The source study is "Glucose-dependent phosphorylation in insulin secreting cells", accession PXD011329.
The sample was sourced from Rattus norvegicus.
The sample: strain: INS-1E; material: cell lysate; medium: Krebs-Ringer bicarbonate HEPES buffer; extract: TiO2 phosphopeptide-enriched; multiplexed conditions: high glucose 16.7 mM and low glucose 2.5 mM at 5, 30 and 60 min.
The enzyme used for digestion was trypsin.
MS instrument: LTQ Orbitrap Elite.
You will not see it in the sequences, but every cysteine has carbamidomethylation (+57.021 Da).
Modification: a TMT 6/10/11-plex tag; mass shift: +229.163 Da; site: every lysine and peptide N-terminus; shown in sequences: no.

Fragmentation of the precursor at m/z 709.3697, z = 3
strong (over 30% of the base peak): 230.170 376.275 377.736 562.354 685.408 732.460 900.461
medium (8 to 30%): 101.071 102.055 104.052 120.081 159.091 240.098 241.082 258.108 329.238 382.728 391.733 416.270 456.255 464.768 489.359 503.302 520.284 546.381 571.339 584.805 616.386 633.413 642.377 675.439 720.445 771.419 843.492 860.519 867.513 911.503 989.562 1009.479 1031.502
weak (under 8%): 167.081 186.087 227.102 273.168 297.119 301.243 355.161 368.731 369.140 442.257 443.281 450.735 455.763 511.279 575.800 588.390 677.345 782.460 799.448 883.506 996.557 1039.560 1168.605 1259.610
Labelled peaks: immonium Q (101.07), immonium E (102.06), immonium W (159.09), internal QG (186.09), internal PE (227.10), whole tag (230.17), internal EQ-H2O (240.10), internal EQ (258.11), y2-NH3^2+ (273.17), a1 (301.24), b1 (329.24), internal PEQ (355.16), y1 (376.28), b2 (416.27), b3 (503.30), y2 (562.35), a4 (588.39), b4 (616.39), y3 (675.44), b5-H3PO4 (685.41), y4 (732.46), b6-H3PO4 (782.46), y5-NH3 (843.49), y5 (860.52), b7-H3PO4 (911.50), y6 (989.56), b7 (1009.48), b8-H3PO4 (1039.56), b9-H3PO4 (1168.61)
Best hit: VSSLS(ph)PEQEQGLWK (confidence 99%)
Precursor mass error: +0.5 ppm | Bond coverage: 11 of 13 | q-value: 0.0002 | Species: Rattus norvegicus | Neutral mass: 2125.087 Da